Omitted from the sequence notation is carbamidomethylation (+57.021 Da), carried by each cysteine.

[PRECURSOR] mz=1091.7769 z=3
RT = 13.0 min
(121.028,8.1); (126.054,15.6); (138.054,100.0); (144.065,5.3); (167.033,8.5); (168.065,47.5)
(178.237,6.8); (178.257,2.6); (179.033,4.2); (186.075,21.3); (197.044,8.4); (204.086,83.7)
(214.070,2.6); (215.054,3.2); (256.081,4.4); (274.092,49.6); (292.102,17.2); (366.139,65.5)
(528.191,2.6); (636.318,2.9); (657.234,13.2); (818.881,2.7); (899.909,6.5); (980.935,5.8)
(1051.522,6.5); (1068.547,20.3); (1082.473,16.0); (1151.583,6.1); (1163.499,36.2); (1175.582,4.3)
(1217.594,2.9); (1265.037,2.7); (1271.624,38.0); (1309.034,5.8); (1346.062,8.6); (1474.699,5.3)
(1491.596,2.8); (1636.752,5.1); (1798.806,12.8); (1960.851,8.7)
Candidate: no confident match
Observed mass: 3272.309 Da

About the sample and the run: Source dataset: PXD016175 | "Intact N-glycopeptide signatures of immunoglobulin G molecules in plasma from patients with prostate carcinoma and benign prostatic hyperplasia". The sample was prepared from Homo sapiens. The sample: material: blood plasma, purified IgG; clinical group: benign prostatic hyperplasia; extract: HILIC N-glycopeptide enrichment. Cleavage enzyme: trypsin. Acquired on Orbitrap Fusion Lumos with HCD.